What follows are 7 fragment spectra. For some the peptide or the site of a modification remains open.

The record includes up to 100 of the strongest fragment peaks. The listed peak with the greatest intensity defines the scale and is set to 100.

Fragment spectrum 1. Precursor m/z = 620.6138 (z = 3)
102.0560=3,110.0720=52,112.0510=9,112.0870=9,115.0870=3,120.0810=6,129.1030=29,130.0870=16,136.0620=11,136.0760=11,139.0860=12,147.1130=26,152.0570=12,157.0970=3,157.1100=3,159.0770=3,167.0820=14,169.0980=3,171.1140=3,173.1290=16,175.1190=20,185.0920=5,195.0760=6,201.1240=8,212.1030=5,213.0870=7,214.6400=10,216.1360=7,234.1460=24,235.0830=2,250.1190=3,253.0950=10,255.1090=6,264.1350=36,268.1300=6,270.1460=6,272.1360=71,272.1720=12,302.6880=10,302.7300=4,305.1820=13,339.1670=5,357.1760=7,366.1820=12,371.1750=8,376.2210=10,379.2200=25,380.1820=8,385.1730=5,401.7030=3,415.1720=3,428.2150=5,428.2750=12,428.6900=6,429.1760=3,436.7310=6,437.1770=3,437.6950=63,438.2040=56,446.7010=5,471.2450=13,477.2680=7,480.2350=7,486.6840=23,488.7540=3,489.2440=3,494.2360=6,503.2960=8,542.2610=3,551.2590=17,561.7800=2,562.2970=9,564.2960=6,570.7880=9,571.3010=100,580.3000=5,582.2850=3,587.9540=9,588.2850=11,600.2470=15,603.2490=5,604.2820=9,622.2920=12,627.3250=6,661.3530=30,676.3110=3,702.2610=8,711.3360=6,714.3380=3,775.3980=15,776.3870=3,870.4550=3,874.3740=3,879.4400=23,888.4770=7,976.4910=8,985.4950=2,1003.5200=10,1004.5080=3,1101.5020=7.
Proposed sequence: RDPS(ph)PSHDINPSTAASK
Probability: 0.95
Chemical formula: C73H119N24O31P
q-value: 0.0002
Measured neutral mass: 1858.820 Da
Assigned peaks: 147.1130 -> y1; 234.1460 -> y2; 305.1820 -> y3; 376.2210 -> y4; 477.2680 -> y5; 564.2960 -> y6; 661.3530 -> y7; 775.3980 -> y8; 888.4770 -> y9; 1003.5200 -> y10; 570.7880 -> y11(2+); 272.1360 -> b2; 429.1760 -> b7(2+); 486.6840 -> b8(2+); 600.2470 -> b10(2+); 129.1030 -> y1-H2O; 130.0870 -> y1-NH3; 216.1360 -> y2-H2O; 985.4950 -> y10-H2O; 561.7800 -> y11-H2O(2+); 255.1090 -> b2-NH3; 622.2920 -> b6-H3PO4; 702.2610 -> b6-H2O; 380.1820 -> b7-H3PO4(2+); 874.3740 -> b8-H3PO4; 437.6950 -> b8-H3PO4(2+); 494.2360 -> b9-H3PO4(2+); 1101.5020 -> b10-H3PO4; 551.2590 -> b10-H3PO4(2+); 587.9540 -> precursor-H3PO4(3+); 157.0970 -> int(PS-CO); 159.0770 -> int(AS); 167.0820 -> int(PS-H2O); 185.0920 -> int(PS); 212.1030 -> int(NP); 213.0870 -> int(DP); 253.0950 -> int(HD); 357.1760 -> int(PSTA); 428.2150 -> int(PSTAA); 437.1770 -> int(PSHD); 110.0720 -> immonium H; 112.0870 -> immonium R-NH3; 588.2850 -> precursor-H3PO4(3+) isotope

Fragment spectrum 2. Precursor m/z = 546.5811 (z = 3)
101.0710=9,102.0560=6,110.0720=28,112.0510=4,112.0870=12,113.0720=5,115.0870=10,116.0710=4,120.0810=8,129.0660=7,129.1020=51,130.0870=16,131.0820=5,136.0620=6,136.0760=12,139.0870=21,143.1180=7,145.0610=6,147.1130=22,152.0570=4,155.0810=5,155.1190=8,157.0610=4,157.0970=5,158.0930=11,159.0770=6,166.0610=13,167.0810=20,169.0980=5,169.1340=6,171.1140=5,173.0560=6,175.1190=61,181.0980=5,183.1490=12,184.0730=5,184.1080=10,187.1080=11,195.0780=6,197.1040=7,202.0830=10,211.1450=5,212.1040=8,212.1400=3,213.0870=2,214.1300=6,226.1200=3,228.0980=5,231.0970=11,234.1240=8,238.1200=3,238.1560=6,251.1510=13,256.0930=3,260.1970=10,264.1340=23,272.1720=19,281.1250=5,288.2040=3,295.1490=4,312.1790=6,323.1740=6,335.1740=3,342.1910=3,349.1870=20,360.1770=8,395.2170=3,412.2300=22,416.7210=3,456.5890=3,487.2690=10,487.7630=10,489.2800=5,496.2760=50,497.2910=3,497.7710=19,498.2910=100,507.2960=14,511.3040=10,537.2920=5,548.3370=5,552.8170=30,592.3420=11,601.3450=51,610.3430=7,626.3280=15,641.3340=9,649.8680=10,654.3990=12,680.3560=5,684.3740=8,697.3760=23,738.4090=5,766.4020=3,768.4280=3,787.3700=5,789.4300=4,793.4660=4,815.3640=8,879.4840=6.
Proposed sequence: DGGGIRDSGVDVAS(ph)PR
Probability: 0.90
Chemical formula: C62H105N22O28P
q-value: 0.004
Measured neutral mass: 1636.721 Da
Assigned peaks: 175.1190 -> y1; 272.1720 -> y2; 173.0560 -> b2; 815.3640 -> b9; 158.0930 -> y1-NH3; 412.2300 -> y4-H3PO4; 511.3040 -> y5-H3PO4; 626.3280 -> y6-H3PO4; 145.0610 -> a2; 202.0830 -> a3; 787.3700 -> a9; 112.0870 -> immonium R-NH3

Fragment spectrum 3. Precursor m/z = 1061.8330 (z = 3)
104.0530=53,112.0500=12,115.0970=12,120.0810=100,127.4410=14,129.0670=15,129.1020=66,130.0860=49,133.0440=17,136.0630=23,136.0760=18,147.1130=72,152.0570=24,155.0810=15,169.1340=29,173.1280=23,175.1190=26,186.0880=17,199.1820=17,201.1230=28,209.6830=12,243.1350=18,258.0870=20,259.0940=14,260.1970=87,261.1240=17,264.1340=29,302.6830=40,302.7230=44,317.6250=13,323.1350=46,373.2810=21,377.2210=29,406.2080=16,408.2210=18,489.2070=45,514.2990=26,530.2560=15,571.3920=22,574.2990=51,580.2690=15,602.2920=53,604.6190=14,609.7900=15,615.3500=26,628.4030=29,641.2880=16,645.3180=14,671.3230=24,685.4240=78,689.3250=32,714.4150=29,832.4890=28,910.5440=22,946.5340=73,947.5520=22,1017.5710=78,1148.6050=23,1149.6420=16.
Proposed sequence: (pyro)-QNPPS(ph)LSSTVTTGMSLIEEMANFGGPTLLK
Probability: 0.55
Next best: (pyro)-QNPPSLSSTVTTGMS(ph)LIEEMANFGGPTLLK [0.10]; (pyro)-QNPPSLSST(ph)VTTGMSLIEEMANFGGPTLLK [0.05]; (pyro)-QNPPSLSSTVT(ph)TGMSLIEEMANFGGPTLLK [0.05]
Too few site-determining ions to place the modification firmly.
Measured neutral mass: 3182.477 Da
Assigned peaks (top candidate): 147.1130 -> y1; 260.1970 -> y2; 373.2810 -> y3; 628.4030 -> y6; 685.4240 -> y7; 832.4890 -> y8; 946.5340 -> y9; 1017.5710 -> y10; 1148.6050 -> y11; 323.1350 -> b3; 129.1020 -> y1-H2O; 130.0860 -> y1-NH3; 489.2070 -> b5-H3PO4; 602.2920 -> b6-H3PO4; 689.3250 -> b7-H3PO4; 155.0810 -> int(GP); 173.1280 -> int(LS-CO); 186.0880 -> int(AN); 201.1230 -> int(LS); 243.1350 -> int(IE); 259.0940 -> int(EE); 104.0530 -> immonium M; 120.0810 -> immonium F

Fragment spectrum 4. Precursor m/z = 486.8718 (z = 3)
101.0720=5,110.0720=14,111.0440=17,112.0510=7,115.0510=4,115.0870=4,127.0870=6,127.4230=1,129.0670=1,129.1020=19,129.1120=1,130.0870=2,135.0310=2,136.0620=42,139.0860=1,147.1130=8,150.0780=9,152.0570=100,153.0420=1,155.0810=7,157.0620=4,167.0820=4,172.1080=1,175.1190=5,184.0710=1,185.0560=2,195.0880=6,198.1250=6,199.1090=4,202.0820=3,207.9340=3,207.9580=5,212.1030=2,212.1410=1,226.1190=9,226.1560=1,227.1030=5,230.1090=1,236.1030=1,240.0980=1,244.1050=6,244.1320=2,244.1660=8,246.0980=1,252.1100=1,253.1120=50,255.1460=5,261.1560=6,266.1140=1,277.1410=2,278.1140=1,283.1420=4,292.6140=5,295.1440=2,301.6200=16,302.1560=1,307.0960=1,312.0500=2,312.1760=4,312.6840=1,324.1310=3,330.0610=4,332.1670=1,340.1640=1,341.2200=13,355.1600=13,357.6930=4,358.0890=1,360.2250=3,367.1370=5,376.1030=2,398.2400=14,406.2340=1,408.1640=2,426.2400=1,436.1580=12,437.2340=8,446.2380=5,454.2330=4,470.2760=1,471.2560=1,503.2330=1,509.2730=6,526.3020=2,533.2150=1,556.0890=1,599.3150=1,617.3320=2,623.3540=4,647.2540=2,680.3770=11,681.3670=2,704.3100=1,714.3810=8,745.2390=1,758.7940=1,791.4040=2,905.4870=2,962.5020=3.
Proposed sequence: HGGDS(ph)PNPEQVNK
Probability: 0.99
Chemical formula: C56H88N19O25P
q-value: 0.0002
Measured neutral mass: 1457.594 Da
Assigned peaks: 147.1130 -> y1; 261.1560 -> y2; 360.2250 -> y3; 617.3320 -> y5; 714.3810 -> y6; 357.6930 -> y6(2+); 195.0880 -> b2; 252.1100 -> b3; 367.1370 -> b4; 184.0710 -> b4(2+); 745.2390 -> b7; 129.1020 -> y1-H2O; 130.0870 -> y1-NH3; 244.1320 -> y2-NH3; 470.2760 -> y4-H2O; 471.2560 -> y4-NH3; 599.3150 -> y5-H2O; 454.2330 -> y8-H2O(2+); 436.1580 -> b5-H3PO4; 533.2150 -> b6-H3PO4; 307.0960 -> b6-H2O(2+); 647.2540 -> b7-H3PO4; 324.1310 -> b7-H3PO4(2+); 101.0720 -> immonium Q; 110.0720 -> immonium H

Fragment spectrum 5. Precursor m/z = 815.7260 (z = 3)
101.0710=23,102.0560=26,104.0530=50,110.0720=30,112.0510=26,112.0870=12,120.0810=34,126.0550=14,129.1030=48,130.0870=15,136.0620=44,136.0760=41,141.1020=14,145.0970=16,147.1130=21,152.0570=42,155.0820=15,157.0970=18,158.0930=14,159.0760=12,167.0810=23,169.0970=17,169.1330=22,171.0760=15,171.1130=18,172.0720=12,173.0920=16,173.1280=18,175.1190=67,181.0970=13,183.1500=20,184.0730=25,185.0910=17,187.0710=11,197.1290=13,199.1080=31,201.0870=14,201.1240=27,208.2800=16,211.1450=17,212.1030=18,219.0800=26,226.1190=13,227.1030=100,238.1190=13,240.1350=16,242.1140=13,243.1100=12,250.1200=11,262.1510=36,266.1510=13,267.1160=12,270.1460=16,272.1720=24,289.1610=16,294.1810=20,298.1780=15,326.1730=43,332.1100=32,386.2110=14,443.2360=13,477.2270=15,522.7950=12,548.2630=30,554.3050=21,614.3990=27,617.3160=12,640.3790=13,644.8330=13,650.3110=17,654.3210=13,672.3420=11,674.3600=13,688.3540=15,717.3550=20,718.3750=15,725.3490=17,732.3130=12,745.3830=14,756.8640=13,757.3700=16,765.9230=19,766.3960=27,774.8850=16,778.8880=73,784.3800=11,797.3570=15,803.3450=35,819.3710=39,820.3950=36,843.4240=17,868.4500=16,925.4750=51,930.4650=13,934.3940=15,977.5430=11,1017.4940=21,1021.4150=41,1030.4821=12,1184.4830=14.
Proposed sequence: TAPEVPIT(ph)PGNEDTVRPEISSR
Probability: 0.90
Chemical formula: C100H166N29O40P
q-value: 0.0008
Measured neutral mass: 2444.156 Da
Assigned peaks: 175.1190 -> y1; 262.1510 -> y2; 522.7950 -> y9(2+); 644.8330 -> y11(2+); 778.8880 -> y14(2+); 173.0920 -> b2; 270.1460 -> b3; 158.0930 -> y1-NH3; 925.4750 -> y17-H3PO4(2+); 155.0820 -> b2-H2O; 145.0970 -> a2; 102.0560 -> immonium E; 112.0870 -> immonium R-NH3

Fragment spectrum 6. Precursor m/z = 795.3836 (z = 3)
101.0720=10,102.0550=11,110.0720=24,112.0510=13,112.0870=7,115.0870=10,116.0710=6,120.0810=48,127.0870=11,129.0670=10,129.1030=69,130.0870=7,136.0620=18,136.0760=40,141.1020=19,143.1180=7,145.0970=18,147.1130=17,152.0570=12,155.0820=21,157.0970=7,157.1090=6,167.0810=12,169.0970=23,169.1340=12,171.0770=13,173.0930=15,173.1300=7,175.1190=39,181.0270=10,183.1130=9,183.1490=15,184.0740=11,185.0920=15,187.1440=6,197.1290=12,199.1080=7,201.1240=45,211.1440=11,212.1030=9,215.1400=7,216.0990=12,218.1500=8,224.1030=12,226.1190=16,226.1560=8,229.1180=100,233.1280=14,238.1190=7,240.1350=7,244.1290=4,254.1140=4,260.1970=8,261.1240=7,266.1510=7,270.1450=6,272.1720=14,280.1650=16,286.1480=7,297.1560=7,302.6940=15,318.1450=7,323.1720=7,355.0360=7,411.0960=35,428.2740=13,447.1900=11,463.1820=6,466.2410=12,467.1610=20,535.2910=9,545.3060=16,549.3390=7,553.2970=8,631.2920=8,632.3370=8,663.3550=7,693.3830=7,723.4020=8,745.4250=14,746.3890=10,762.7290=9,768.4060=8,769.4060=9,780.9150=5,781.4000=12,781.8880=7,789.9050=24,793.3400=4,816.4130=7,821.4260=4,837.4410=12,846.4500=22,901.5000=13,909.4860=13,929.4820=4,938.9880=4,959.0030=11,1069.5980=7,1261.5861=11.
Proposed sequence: TNGPGS(ph)VISSYTATTARPDRPR
Probability: 0.85
Chemical formula: C96H159N32O37P
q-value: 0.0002
Measured neutral mass: 2383.129 Da
Assigned peaks: 175.1190 -> y1; 272.1720 -> y2; 428.2740 -> y3; 1069.5980 -> y9; 535.2910 -> y9(2+); 746.3890 -> y13(2+); 789.9050 -> y14(2+); 846.4500 -> y15(2+); 216.0990 -> b2; 157.1090 -> y1-H2O; 781.4000 -> y14-NH3(2+); 837.4410 -> y15-H2O(2+); 959.0030 -> y18-H3PO4(2+); 762.7290 -> precursor-H3PO4(3+); 112.0870 -> immonium R-NH3; 136.0760 -> immonium Y

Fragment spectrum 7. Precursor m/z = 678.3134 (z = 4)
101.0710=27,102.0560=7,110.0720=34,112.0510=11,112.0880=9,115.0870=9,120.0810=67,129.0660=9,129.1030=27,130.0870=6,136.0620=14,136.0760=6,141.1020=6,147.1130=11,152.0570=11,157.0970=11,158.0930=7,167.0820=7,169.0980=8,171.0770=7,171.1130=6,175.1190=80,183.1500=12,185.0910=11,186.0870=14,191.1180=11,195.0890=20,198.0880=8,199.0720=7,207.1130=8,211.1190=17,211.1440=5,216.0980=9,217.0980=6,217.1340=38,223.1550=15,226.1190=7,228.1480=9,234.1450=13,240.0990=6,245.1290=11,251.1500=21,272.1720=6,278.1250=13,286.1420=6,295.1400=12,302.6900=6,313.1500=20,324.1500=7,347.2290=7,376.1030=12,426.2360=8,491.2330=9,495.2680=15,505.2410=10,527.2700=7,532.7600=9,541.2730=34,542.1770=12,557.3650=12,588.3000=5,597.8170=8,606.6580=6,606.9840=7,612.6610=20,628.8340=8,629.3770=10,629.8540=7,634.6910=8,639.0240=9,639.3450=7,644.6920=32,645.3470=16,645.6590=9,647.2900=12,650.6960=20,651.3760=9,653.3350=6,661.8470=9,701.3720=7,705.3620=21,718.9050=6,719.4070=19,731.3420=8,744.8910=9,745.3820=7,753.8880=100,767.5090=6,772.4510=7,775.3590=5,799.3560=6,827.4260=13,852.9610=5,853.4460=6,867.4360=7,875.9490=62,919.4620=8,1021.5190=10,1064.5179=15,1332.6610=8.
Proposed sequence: GHT(ph)PSGQQSPFPSQLPPRPETNDR
Probability: 0.98
Chemical formula: C112H173N36O41P
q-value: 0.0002
Measured neutral mass: 2709.224 Da
Assigned peaks: 175.1190 -> y1; 505.2410 -> y4; 731.3420 -> y6; 541.2730 -> y9(2+); 597.8170 -> y10(2+); 661.8470 -> y11(2+); 705.3620 -> y12(2+); 753.8880 -> y13(2+); 827.4260 -> y14(2+); 875.9490 -> y15(2+); 919.4620 -> y16(2+); 195.0890 -> b2; 376.1030 -> b3; 158.0930 -> y1-NH3; 1064.5179 -> y9-NH3; 532.7600 -> y9-NH3(2+); 653.3350 -> y11-NH3(2+); 744.8910 -> y13-H2O(2+); 745.3820 -> y13-NH3(2+); 867.4360 -> y15-NH3(2+); 278.1250 -> b3-H3PO4; 542.1770 -> b5-H2O; 647.2900 -> b7-H3PO4; 324.1500 -> b7-H3PO4(2+); 775.3590 -> b8-H3PO4; 157.0970 -> int(PS-CO); 167.0820 -> int(PS-H2O); 183.1500 -> int(LP-CO); 185.0910 -> int(PS); 186.0870 -> int(GQ); 198.0880 -> int(QS-H2O); 211.1440 -> int(LP); 216.0980 -> int(QS); 217.1340 -> int(PF-CO); 245.1290 -> int(PF); 295.1400 -> int(QSP-H2O); 313.1500 -> int(QSP); 426.2360 -> int(PSQL); 101.0710 -> immonium Q; 102.0560 -> immonium E; 110.0720 -> immonium H; 112.0880 -> immonium R-NH3; 120.0810 -> immonium F

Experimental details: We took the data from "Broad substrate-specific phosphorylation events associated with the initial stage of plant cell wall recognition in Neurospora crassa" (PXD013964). Material from Neurospora crassa was analysed. The proteins underwent trypsin digestion. Acquisition was done on Q Exactive.